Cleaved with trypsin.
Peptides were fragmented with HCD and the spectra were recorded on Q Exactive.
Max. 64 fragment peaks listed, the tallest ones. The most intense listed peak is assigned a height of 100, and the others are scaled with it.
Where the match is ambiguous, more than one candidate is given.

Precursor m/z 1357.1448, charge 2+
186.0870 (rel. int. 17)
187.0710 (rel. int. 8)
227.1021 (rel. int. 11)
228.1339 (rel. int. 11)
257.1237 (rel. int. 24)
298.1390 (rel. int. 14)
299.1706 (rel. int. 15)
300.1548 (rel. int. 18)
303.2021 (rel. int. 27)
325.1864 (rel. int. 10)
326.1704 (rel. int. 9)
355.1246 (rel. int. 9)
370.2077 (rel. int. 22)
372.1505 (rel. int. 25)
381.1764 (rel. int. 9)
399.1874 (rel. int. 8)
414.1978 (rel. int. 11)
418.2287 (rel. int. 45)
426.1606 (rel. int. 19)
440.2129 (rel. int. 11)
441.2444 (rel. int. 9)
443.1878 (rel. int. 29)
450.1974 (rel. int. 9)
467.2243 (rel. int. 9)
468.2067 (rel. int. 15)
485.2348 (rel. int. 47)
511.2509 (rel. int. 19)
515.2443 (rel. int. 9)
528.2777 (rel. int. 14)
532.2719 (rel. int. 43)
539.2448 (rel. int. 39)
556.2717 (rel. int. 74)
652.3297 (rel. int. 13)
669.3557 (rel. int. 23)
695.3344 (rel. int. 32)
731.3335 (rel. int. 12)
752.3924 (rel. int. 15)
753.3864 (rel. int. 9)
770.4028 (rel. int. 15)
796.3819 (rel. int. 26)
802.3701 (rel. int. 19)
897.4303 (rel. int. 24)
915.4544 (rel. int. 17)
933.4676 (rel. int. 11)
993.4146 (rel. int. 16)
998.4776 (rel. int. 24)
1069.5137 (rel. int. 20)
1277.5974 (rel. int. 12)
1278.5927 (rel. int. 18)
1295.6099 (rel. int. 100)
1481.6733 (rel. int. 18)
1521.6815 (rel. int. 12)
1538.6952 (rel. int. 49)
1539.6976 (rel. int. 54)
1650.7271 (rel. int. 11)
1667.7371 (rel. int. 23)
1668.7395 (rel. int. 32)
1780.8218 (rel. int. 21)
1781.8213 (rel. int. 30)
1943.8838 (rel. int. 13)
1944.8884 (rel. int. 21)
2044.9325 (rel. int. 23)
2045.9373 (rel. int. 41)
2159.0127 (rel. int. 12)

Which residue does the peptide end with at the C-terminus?
Lysine, i.e. K.

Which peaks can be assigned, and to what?
303.2021 (y3 +GVK); 418.2287 (y4 +N(+0.98)); 532.2719 (y5 +N); 695.3344 (y6 +Y); 796.3819 (y7 +T); 897.4303 (y8 +T); 998.4776 (y9 +T); 1069.5137 (y10 +A); 1295.6099 (y12 +PE); 1481.6733 (y14 +GE); 1538.6952 (y15 +G); 1667.7371 (y16 +E); 1780.8218 (y17 +L); 1943.8838 (y18 +Y); 2044.9325 (y19 +T); 187.0710 (b2 +DA); 300.1548 (b3 +I); 414.1978 (b4 +N); 485.2348 (b5 +A); 556.2717 (b6 +A); 669.3557 (b7 +I); 770.4028 (b8 +T); 933.4676 (b9 +Y); 515.2443 (y5-NH3); 1277.5974 (y12-H2O); 1278.5927 (y12-NH3); 1521.6815 (y15-NH3); 467.2243 (b5-H2O); 468.2067 (b5-NH3); 539.2448 (b6-NH3); 652.3297 (b7-NH3); 752.3924 (b8-H2O); 915.4544 (b9-H2O); 528.2777 (a6); 186.0870 (internal NA); 227.1021 (internal EP); 228.1339 (internal IN); 257.1237 (internal NAA); 298.1390 (internal PEA); 299.1706 (internal AIN); 370.2077 (internal AINA); 399.1874 (internal PEAT); 1539.6976 (y15 13C); 1668.7395 (y16 13C); 1781.8213 (y17 13C); 1944.8884 (y18 13C); 2045.9373 (y19 13C)

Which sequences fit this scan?
DAINAAITYLEGGEPEATTTYNN(+0.98)GVK
Posterior probability: 0.99

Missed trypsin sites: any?
It has none.

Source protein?
Periplasmic sugar-binding protein (rbsB, B5Y8T2, Coprothermobacter proteolyticus), residues 308 to 333.

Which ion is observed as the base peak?
Assignment for m/z 1295.6099: y12, i.e. the last 12 residues (PEATTTYNNGVK), charge 1+.